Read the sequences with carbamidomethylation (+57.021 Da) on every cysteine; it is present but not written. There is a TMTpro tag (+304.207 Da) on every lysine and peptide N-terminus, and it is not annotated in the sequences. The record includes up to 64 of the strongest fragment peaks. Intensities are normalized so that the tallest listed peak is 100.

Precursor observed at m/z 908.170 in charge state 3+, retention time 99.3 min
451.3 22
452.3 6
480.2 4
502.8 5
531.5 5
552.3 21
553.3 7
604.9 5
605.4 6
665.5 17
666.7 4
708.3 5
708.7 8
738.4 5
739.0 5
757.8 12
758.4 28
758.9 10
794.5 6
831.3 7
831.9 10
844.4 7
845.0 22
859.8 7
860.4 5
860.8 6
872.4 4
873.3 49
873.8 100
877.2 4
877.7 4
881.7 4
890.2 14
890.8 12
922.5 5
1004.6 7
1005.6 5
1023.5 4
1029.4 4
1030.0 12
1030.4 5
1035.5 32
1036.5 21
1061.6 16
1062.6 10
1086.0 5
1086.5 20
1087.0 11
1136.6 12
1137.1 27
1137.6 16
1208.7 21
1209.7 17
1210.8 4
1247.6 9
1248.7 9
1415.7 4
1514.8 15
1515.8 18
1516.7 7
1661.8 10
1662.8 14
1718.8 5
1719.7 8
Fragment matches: y1 +K (451.3) | y2 +T (552.3) | y3 +L (665.5) | y4 +E (794.5) | y6 +PL (1004.6) | y6^2 (502.8) | y7 +G (1061.6) | y7^2 (531.5) | y8 +F (1208.7) | y8^2 (604.9) | y11^2 +PAV (738.4) | y13^2 +PD (844.4) | b6 (922.5) | b7 +L (1035.5) | b9 +PD (1247.6) | b11 +PA (1415.7) | b11^2 (708.7) | b12 +V (1514.8) | b12^2 (758.4) | b13 +F (1661.8) | b14 +G (1718.8) | b14^2 (859.8) | b17^2 +PLE (1030.0) | b18^2 +L (1086.5) | b19^2 +T (1137.1) | y1 13C (452.3) | y2 13C (553.3) | y6 13C (1005.6) | b7 13C (1036.5) | y7 13C (1062.6) | y8 13C (1209.7) | b9 13C (1248.7) | b12 13C (1515.8)
Call: APNGYDLPDPAVFGPLELTK
Assignment confidence: 99%
Alternative assignments: nothing close
PTMs: only the fixed ones | Theoretical neutral mass: 2721.4875 Da | Bonds covered: 11 of 19 | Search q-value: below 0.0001 | Precursor neutral mass: 2721.488 Da | Order not fixed by the main ion series: A1-D6, P8-D9, P10-A11, P15-L16

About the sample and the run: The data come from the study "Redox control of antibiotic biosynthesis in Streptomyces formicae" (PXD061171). The sample was prepared from Streptomyces formicae. Conditions of this sample: material: whole-cell biomass; medium: SFM agar; time: 5 days growth. Digestion was done with trypsin. Instrument = Orbitrap Eclipse; fragmentation = CID. Fragment masses are of low resolution, good to about 0.5 m/z.